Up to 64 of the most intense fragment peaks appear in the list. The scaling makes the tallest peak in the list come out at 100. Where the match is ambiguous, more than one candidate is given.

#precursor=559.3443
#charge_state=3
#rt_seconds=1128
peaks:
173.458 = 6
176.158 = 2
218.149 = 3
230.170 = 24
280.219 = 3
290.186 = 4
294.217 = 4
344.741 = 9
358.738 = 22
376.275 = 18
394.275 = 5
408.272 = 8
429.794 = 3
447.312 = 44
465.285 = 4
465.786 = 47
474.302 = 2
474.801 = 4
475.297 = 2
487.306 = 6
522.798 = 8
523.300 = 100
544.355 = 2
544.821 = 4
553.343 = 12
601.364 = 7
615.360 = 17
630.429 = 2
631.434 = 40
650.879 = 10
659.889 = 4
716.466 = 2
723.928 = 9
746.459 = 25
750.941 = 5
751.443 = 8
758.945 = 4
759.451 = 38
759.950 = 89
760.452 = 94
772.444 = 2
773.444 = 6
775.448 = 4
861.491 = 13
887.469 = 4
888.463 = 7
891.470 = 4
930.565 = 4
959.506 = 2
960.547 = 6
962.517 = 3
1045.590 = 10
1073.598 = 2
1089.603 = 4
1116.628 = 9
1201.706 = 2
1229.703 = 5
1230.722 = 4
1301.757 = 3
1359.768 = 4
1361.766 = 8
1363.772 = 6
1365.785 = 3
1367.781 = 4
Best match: (tmt)-K(tmt)EVDDAIAK(tmt)
Confidence: confident
Could also be: n/a
PTMs: a TMT 6/10/11-plex tag on the N-terminus, a TMT 6/10/11-plex tag on K1 and a TMT 6/10/11-plex tag on K9
Molecular formula: C66[13C]12H133N14[15N]3O22
Mass error: -0.8 ppm
Cleavages seen: 8 of 8
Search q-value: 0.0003
Residues whose order the peaks leave open: none
Peak labels: tag ion 230.170 | b1++ 294.217 | b2++ 358.738 | y1 376.275 | b3++ 408.272 | y2 447.312 | b4++ 465.786 | b5++ 523.300 | parent-H2O+++ 553.343 | b7++ 615.360 | y4 631.434 | b8++ 650.879 | b2 716.466 | y5 746.459 | y6 861.491 | b4 930.565 | y7 960.547 | b5 1045.590 | y8 1089.603 | b6 1116.628 | b7 1229.703

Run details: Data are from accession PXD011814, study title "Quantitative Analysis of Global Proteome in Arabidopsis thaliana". organism=Arabidopsis thaliana. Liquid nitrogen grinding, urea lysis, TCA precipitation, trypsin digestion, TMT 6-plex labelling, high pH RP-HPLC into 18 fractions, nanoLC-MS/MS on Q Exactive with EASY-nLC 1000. Conditions of this sample: material: seedling. The digesting enzyme was trypsin. Measured on Q Exactive (HCD).